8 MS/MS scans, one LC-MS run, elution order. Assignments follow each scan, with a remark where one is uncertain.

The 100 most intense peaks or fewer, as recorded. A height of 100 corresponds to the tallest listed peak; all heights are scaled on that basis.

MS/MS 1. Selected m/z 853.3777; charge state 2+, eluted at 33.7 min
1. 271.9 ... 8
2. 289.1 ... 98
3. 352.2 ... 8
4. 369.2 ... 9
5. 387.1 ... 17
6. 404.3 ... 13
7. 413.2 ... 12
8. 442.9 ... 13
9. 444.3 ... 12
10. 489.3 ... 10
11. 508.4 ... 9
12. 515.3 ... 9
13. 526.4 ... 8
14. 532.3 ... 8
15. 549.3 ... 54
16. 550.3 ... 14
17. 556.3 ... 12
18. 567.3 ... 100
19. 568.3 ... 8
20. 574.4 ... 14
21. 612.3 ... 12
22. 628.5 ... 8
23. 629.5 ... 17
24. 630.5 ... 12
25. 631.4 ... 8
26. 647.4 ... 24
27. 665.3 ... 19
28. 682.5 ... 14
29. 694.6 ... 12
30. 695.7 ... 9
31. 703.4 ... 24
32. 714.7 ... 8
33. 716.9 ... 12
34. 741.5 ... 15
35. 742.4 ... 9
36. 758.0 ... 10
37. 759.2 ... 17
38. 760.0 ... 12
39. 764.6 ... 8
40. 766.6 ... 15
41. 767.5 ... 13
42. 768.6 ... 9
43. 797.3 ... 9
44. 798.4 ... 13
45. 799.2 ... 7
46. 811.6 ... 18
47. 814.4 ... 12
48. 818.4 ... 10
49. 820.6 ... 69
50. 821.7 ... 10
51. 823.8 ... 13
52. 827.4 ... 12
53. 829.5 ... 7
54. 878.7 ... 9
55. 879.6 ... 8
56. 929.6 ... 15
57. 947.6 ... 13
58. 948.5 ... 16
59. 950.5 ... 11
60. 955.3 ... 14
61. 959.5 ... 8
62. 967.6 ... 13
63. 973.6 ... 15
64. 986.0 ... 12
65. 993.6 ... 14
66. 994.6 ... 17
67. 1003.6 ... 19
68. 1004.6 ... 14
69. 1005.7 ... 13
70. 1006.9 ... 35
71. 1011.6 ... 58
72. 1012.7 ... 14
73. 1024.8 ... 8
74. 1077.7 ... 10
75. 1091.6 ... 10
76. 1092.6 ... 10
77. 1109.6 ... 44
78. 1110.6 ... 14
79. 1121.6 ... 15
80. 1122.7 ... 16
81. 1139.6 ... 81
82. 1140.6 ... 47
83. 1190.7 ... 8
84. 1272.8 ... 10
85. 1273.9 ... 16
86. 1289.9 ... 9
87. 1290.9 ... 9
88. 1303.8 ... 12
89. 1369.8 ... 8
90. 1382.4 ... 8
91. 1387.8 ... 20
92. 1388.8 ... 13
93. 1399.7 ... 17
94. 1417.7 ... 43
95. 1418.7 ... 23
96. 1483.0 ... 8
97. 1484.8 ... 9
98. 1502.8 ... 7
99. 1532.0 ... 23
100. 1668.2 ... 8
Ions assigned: y3+ = 289.1 | y4+ = 404.3 | y5+ = 567.3 | y6+ = 682.5 | b5+ = 574.4 | b6+ = 741.5 | b10+ = 1139.6 | b12+ = 1417.7 | y5-H2O+ = 549.3 | y6-NH3+ = 665.3 | b5-H2O+ = 556.3 | b10-H2O+ = 1121.6 | b12-H2O+ = 1399.7 | y5+ iso1 = 568.3 | b6+ iso1 = 742.4 | b10+ iso1 = 1140.6 | b12+ iso1 = 1418.7
ID: IFQKGESPVDYDGGR and a calcium ion in place of two protons (+37.947 Da), position not fixed by the fragments
Confidence: 90%
Protein: Protein disulfide-isomerase A6 (PDIA6, A0A6P3YI89)
Taxon: Ovis aries

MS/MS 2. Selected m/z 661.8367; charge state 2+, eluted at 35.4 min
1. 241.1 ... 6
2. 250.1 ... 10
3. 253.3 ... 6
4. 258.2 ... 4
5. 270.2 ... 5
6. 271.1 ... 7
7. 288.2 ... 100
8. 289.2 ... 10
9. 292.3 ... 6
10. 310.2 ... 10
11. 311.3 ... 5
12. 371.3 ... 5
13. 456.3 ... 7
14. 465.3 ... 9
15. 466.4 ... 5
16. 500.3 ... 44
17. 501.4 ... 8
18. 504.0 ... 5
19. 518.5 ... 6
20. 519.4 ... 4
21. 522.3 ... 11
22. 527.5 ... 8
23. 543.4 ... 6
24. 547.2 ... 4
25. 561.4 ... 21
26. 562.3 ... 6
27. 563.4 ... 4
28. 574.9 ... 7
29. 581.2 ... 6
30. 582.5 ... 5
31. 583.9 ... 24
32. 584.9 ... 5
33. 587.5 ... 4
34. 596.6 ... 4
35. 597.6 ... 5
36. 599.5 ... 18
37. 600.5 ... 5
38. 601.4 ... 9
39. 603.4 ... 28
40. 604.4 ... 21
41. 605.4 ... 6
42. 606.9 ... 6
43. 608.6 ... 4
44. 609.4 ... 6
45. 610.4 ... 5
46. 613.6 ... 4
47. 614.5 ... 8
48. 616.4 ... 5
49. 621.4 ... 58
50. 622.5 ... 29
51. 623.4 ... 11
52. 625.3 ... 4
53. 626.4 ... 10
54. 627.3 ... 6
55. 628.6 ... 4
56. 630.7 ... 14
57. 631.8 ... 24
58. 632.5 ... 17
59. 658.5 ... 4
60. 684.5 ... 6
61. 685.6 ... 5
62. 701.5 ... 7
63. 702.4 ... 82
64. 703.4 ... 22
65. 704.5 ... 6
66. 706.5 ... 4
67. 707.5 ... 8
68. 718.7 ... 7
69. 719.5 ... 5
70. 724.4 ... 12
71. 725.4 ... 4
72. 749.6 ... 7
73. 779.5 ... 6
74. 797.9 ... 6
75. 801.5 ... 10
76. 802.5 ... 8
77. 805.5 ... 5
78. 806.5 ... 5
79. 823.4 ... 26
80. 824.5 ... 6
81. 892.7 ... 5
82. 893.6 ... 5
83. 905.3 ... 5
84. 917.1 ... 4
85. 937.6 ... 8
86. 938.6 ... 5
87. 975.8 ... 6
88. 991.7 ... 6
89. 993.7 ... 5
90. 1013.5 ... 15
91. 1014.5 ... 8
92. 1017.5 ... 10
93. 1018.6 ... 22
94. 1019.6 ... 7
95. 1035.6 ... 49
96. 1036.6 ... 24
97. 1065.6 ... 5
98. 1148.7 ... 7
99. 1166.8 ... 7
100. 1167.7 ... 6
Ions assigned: y2+ = 288.2 | y4+ = 522.3 | y5+ = 621.4 | y7+ = 823.4 | y9+ = 1065.6 | b2+ = 258.2 | b3+ = 371.3 | b4+ = 500.3 | b6+ = 702.4 | b7+ = 801.5 | b9+ = 1035.6 | b10+ = 1148.7 | y5-H2O+ = 603.4 | y7-H2O+ = 805.5 | b6-H2O+ = 684.5 | b9-H2O+ = 1017.5 | b9-NH3+ = 1018.6 | b4+ iso1 = 501.4 | y5+ iso1 = 622.5 | b6+ iso1 = 703.4 | y7+ iso1 = 824.5 | b9-NH3+ iso1 = 1019.6 | b9+ iso1 = 1036.6
ID: TRLESDVPDLR with a sodium ion in place of a proton (+21.982 Da) (unlocalised)
Confidence: 90%

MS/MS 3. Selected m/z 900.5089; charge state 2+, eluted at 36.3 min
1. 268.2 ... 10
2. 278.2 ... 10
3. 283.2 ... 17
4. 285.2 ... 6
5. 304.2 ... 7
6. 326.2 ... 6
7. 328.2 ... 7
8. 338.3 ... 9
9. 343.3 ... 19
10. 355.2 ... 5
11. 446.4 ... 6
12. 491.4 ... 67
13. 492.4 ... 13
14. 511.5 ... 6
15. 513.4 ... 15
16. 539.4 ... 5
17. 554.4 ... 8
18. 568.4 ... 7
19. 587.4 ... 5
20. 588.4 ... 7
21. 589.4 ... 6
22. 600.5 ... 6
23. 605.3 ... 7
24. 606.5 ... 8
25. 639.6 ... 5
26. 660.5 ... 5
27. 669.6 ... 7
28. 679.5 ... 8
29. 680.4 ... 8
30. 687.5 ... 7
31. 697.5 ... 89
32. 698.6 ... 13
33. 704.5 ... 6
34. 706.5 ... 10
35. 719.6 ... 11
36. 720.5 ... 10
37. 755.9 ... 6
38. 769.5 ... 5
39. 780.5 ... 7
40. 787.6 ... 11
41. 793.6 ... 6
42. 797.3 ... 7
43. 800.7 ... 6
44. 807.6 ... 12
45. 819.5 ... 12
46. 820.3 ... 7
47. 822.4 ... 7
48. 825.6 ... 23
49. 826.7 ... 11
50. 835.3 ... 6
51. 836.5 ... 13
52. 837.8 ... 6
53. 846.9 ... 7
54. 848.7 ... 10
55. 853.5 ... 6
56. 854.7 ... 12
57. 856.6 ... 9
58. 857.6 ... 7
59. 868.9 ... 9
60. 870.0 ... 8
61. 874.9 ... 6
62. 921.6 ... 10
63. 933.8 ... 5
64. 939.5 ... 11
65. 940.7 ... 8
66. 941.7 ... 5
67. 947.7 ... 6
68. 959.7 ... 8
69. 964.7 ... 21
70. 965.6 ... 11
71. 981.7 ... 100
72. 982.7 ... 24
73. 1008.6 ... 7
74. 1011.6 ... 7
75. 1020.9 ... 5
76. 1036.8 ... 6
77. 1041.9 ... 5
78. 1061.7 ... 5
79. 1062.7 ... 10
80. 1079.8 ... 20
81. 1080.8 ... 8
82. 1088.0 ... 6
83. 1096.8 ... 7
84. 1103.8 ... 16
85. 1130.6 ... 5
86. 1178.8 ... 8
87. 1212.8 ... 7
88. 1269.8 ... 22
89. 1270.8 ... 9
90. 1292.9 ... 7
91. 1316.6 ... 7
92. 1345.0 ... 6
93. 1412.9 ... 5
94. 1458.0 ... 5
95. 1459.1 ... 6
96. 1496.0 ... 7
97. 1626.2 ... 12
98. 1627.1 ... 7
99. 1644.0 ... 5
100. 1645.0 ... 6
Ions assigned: y3+ = 343.3 | y5+ = 513.4 | y6+ = 600.5 | y7+ = 697.5 | y8+ = 853.5 | y9+ = 981.7 | y10+ = 1096.8 | y14++ = 793.6 | b3+ = 328.2 | b4+ = 491.4 | b5+ = 605.3 | b6+ = 704.5 | b7+ = 819.5 | b8+ = 947.7 | b9+ = 1103.8 | b12+ = 1345.0 | b13+ = 1458.0 | y3-NH3+ = 326.2 | y7-H2O+ = 679.5 | y7-NH3+ = 680.4 | y8-NH3+ = 836.5 | y9-NH3+ = 964.7 | y11-NH3+ = 1178.8 | b5-H2O+ = 587.4 | b5-NH3+ = 588.4 | b6-NH3+ = 687.5 | b11-H2O+ = 1269.8 | b4+ iso1 = 492.4 | y7+ iso1 = 698.6 | b7+ iso1 = 820.3 | y9-NH3+ iso1 = 965.6 | y9+ iso1 = 982.7 | b11-H2O+ iso1 = 1270.8 | b13+ iso1 = 1459.1
ID: TLIYNVN[+0.9840]KRPSGIPAR
Confidence: 98%
PTMs: deamidation on N7
Molecular formula: C80H134N24O23
Share of listed intensity explained: 52%

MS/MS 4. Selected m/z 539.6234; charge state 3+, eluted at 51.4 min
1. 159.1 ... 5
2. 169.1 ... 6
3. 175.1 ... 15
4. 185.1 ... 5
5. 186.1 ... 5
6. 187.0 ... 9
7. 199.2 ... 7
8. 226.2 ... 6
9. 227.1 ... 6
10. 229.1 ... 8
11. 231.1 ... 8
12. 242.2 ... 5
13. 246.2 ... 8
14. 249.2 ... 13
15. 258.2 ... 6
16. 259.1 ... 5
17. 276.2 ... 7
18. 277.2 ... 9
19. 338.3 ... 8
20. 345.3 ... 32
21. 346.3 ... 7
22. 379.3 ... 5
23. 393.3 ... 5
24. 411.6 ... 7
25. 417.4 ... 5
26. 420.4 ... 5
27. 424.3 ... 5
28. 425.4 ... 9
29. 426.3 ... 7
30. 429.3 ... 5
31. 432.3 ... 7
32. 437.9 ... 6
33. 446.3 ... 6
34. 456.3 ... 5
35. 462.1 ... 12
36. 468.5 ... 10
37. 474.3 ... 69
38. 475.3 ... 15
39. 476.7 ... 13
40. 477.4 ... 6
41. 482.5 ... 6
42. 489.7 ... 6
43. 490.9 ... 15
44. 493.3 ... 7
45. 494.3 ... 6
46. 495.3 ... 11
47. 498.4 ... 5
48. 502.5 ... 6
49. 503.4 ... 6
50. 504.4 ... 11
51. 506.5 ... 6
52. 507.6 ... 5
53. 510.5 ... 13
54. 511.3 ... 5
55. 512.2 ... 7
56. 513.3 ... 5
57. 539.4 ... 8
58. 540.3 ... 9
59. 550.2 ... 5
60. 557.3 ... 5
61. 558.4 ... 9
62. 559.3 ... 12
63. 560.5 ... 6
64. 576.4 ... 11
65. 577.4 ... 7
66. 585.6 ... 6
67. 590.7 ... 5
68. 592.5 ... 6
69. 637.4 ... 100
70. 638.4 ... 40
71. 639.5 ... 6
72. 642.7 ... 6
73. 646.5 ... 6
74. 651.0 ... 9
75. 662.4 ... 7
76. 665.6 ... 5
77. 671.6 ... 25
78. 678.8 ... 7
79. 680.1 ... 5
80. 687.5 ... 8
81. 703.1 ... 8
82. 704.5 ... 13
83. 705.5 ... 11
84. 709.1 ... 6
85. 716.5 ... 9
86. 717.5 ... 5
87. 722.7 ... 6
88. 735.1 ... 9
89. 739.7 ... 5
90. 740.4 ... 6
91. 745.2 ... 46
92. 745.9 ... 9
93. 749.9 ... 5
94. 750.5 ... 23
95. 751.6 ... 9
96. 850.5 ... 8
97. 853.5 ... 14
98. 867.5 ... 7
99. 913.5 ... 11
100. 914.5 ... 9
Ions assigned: y1+ = 175.1 | y2+ = 246.2 | y3+ = 345.3 | y4+ = 474.3 | y5+ = 637.4 | y6+ = 750.5 | y7+ = 913.5 | y10++ = 671.6 | y11++ = 745.2 | b2+ = 276.2 | b3+ = 462.1 | b5+ = 704.5 | b6+ = 867.5 | b7++ = 490.9 | b6-H2O++ or b9+++ = 425.4 | Imm-W = 159.1 | y4+ iso1 = 475.3 | y5+ iso1 = 638.4 | y6+ iso1 = 751.6
ID: KFWGK[+57.0215]YLYEVAR
Confidence: 60%
Lower-ranked matches: [+57.0215]-KFWGKYLYEVAR - 5%
The fragments leave the site open.

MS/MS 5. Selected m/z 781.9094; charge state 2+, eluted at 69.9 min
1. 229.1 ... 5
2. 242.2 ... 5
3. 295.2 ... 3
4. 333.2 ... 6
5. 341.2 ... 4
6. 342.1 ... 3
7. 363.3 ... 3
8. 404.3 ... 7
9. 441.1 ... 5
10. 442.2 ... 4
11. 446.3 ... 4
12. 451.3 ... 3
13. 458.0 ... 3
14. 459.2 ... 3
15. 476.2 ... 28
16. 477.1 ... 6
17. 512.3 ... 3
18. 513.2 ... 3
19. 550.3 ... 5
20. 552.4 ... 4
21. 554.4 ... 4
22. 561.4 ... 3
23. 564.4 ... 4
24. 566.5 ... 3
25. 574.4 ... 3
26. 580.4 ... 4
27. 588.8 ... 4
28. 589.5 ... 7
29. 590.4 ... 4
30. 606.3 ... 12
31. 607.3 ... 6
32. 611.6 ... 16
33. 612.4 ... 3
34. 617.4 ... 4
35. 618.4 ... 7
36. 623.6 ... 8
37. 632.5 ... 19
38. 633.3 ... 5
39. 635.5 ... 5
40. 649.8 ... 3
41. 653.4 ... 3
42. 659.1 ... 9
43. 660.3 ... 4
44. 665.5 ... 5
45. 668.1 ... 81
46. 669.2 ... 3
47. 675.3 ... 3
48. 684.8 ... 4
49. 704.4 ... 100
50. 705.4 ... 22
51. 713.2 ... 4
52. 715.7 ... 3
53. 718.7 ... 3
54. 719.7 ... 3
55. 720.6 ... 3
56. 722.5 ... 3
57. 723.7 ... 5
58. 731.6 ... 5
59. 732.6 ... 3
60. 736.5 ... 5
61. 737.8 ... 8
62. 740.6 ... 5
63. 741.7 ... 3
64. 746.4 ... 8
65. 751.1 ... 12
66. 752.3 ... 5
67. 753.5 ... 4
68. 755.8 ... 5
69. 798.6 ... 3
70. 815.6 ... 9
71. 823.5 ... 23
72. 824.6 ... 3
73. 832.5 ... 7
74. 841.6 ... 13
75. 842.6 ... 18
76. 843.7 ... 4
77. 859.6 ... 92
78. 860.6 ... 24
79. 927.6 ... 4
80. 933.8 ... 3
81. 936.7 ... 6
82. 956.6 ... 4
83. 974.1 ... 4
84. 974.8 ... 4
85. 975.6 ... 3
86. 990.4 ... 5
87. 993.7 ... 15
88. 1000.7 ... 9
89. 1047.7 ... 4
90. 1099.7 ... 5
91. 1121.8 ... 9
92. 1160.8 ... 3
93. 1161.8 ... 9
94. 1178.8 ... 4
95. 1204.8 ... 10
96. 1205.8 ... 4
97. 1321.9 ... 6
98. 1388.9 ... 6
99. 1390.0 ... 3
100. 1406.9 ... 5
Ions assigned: none
ID: no reliable match

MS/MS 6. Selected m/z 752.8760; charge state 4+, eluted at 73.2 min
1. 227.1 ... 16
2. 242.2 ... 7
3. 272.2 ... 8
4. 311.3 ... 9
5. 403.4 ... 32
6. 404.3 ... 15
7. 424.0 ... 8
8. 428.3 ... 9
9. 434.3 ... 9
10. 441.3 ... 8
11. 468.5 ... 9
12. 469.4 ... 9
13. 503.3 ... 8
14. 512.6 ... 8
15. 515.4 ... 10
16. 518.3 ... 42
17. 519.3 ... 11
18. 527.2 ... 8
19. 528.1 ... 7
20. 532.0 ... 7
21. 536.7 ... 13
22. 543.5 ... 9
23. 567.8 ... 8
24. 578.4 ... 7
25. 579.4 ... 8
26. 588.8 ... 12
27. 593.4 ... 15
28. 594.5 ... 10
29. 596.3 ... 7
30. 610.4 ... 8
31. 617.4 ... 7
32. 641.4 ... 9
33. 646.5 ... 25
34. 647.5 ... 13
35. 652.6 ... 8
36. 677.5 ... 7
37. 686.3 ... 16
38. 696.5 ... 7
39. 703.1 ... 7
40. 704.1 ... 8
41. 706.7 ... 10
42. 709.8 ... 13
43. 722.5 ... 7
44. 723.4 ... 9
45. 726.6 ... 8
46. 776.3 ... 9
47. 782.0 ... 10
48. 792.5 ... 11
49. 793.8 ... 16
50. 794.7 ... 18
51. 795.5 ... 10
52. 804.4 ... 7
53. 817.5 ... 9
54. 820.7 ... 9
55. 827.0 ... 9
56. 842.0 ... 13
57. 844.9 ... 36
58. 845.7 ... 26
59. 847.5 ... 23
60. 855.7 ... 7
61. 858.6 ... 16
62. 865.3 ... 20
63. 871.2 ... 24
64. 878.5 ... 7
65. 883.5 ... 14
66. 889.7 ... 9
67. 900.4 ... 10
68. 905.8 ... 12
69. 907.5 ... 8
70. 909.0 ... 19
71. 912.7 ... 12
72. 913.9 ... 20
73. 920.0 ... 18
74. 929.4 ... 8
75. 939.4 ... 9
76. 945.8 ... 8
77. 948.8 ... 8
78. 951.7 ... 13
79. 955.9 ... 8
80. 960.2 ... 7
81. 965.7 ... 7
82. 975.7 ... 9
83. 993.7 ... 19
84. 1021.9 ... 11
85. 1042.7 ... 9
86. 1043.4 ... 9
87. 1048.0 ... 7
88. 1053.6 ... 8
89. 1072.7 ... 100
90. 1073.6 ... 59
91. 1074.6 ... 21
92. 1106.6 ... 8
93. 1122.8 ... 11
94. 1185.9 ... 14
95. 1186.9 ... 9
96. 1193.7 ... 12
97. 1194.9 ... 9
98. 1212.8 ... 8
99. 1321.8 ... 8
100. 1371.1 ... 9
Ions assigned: y3+ = 403.4 | y4+ = 518.3 | y5+ = 646.5 | y7++ = 424.0 | y8+ = 975.7 | y9+ = 1072.7 | y10++ = 593.4 | y15++ = 844.9 | b3+ = 272.2 | b11+ = 1193.7 | b12+ = 1321.8 | b17++ = 912.7 | b7-H2O+ = 696.5 | b8-H2O+ = 847.5 | b13-H2O++ = 703.1 | b18-H2O++ = 960.2 | b21-H2O++ or b10+ = 1122.8 | y4+ iso1 = 519.3 | y5+ iso1 = 647.5 | y9+ iso1 = 1073.6
ID: SALQSINEWAAQTTDGKLPEVTKDVER, carrying a sodium ion in place of a proton (+21.982 Da) at an undetermined site
Confidence: 90%

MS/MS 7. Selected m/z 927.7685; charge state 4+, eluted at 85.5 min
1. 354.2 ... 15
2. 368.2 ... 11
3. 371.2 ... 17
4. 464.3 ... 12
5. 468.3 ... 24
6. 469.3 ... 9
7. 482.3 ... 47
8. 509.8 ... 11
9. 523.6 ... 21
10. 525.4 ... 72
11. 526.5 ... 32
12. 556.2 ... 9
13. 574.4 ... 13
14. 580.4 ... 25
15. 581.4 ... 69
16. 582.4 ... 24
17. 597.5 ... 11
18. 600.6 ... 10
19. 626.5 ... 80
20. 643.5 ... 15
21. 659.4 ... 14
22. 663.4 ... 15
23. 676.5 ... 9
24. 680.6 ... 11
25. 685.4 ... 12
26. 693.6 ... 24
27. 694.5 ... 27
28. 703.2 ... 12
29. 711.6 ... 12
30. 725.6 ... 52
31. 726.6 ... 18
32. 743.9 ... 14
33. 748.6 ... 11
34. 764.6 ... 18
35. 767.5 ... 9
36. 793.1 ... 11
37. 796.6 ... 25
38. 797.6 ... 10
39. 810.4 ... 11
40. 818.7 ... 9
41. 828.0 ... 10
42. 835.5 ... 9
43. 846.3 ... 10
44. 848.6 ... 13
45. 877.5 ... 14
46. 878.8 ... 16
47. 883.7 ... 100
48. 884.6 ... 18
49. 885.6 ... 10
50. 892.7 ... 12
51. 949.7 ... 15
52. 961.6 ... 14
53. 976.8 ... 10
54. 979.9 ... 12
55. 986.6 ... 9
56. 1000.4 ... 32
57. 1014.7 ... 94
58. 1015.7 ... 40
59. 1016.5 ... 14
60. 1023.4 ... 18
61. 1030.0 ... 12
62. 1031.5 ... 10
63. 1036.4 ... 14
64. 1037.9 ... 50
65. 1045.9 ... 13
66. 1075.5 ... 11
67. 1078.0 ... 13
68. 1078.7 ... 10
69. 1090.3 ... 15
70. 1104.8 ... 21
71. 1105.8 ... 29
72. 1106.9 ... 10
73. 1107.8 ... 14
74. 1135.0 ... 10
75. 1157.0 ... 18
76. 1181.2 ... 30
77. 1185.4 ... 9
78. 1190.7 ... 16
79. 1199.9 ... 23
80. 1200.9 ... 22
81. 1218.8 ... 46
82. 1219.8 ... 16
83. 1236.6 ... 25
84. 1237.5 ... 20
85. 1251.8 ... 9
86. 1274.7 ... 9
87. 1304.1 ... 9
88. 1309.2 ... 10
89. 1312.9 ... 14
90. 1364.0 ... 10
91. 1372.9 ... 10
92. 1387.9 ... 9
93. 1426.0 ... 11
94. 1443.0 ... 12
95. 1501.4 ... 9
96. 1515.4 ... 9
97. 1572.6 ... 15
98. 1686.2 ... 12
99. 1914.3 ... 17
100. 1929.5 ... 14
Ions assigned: y4+ = 468.3 | y5+ = 525.4 | y6+ = 626.5 | y7+ = 725.6 | y8+ = 796.6 | y9+ = 883.7 | y10+ = 1014.7 | y11+ = 1199.9 | y11++ = 600.6 | y12+ = 1312.9 | y13+ = 1426.0 | y28+++ = 1037.9 | b15++ = 846.3 | b4-NH3+ = 482.3 | b5-H2O+ = 580.4 | b5-NH3+ = 581.4 | b6-NH3+ = 694.5 | b10-NH3+ = 1105.8 | b11-NH3+ = 1218.8 | b3+ or y3+ = 371.2 | y4+ iso1 = 469.3 | y5+ iso1 = 526.5 | b5-NH3+ iso1 = 582.4 | y7+ iso1 = 726.6 | y8+ iso1 = 797.6 | y9+ iso1 = 884.6 | y10+ iso1 = 1015.7 | b10-NH3+ iso1 = 1106.9 | b11-NH3+ iso1 = 1219.8
ID: QLEQVIAINLLPSRDTQYLSLIK[+57.0215]MSAVTGPVPR
Confidence: 85%
PTMs: carbamidomethylation on K23
Molecular formula: C165H279N45O49S
Share of listed intensity explained: 51%

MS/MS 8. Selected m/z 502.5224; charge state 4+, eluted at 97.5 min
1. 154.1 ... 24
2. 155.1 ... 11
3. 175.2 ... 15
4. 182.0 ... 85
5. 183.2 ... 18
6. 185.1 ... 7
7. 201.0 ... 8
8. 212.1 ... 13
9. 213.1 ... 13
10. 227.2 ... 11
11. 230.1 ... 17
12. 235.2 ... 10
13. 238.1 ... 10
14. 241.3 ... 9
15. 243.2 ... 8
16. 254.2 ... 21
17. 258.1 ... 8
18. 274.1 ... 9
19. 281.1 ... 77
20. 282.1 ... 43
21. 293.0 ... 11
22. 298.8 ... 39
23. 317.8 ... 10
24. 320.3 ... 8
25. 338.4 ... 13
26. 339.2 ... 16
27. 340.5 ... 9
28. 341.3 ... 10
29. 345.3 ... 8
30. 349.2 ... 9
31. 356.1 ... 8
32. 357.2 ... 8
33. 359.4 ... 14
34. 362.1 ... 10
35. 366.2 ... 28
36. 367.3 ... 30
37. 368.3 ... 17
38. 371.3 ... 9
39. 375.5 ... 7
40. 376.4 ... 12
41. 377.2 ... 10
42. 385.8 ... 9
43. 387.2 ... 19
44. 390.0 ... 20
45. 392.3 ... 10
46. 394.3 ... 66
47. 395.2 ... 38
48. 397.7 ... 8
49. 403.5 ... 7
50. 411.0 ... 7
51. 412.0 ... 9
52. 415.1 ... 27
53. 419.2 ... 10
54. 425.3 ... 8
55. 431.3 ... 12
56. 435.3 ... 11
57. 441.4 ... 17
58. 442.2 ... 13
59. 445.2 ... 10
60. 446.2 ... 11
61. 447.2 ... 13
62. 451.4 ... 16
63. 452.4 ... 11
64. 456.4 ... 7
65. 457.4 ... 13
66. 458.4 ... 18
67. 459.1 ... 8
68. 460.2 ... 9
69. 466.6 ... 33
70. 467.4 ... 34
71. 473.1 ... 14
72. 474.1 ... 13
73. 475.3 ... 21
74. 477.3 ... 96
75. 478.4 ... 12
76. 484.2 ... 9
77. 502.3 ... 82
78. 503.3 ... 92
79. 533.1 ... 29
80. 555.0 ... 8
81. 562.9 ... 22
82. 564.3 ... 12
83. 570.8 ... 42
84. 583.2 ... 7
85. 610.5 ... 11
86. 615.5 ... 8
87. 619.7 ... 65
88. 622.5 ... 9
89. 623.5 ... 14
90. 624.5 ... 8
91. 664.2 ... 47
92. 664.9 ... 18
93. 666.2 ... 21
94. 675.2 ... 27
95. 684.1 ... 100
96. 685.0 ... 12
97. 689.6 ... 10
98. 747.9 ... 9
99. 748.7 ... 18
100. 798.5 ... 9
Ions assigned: y2+ = 298.8 | y14++ = 747.9 | y15++ = 798.5 | b14++ = 748.7 | b2-H2O+ = 182.0 | b3-H2O+ or y2-H2O+ = 281.1
ID: QAVITKELIEIISGAAALE and a calcium ion in place of two protons (+37.947 Da), position not fixed by the fragments
Confidence: 90%
Protein: ATP synthase F1 subunit gamma (ATP5F1C, A0AC11AZD8)
Taxon: Ovis aries

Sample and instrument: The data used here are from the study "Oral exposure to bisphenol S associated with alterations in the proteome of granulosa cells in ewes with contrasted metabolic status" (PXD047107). The sample is from Ovis aries. The study examines how chronic oral bisphenol S exposure (0 or 50 µg/kg/day) affects the granulosa cell proteome of ewes on restricted or well-fed diets, in a 2x2 design with 4 pooled biological replicates per group. Granulosa cells lysed in SDS buffer; 50 µg protein run on SDS-PAGE, cut into 4 strips, in-gel reduced, alkylated, trypsin digested, C18 cleaned; nanoLC (C18, 90 min gradient) on LTQ Orbitrap Velos Pro, positive DDA top-20 CID. The sample: strain: Ile-de-France; material: granulosa cells from preovulatory follicles; fraction: gel band 3. Protease for the digest: trypsin. Note that the instrument was LTQ Orbitrap Velos. Low-resolution MS/MS; allow 0.5 m/z on fragment masses.